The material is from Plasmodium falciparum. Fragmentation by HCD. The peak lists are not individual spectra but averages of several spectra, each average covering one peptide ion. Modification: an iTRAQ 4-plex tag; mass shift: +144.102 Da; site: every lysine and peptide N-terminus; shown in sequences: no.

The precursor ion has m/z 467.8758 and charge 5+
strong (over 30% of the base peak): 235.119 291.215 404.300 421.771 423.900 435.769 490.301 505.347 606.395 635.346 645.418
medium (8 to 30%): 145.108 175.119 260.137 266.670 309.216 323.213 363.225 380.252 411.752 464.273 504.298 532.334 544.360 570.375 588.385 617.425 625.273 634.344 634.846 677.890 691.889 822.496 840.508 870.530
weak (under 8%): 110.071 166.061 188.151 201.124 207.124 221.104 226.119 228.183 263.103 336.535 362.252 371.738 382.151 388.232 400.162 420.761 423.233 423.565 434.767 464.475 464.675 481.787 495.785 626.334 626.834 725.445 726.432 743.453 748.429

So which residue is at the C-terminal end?
Lysine, symbol K.

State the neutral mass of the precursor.
Result 2334.343 Da; calc: (m/z − 1.00728) × 5.

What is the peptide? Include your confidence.
* DKIPQHFDILPHTTIK (99%)

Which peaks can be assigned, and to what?
291.215,y1 +K
404.300,y2 +I
505.347,y3 +T
606.395,y4 +T
743.453,y5 +H
840.508,y6 +P
420.761,y6^2+
260.137,b1 +D
532.334,b2 +K
266.670,b2^2+
645.418,b3 +I
323.213,b3^2+
371.738,b4^2+ +P
870.530,b5 +Q
435.769,b5^2+
504.298,b6^2+ +H
336.535,b6^3+
635.346,b8^2+ +FD
423.900,b8^3+
691.889,b9^2+ +I
748.429,b10^2+ +L
588.385,y4-H2O
726.432,y5-NH3
822.496,y6-H2O
411.752,y6-H2O^2+
725.445,b4-NH3
363.225,b4-NH3^2+
495.785,b6-NH3^2+
626.834,b8-NH3^2+
617.425,a3
464.273,p-H2O^5+
464.475,p-NH3^5+
207.124,internal-PH-CO
226.119,internal-PQ
235.119,internal-PH
263.103,internal-FD
400.162,internal-HFD
625.273,internal-PQHFD
110.071,imm H
145.108,cleaved tag
464.675,p-NH3^5+ M+1

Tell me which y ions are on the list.
y1, y2, y3, y4, y5 and y6.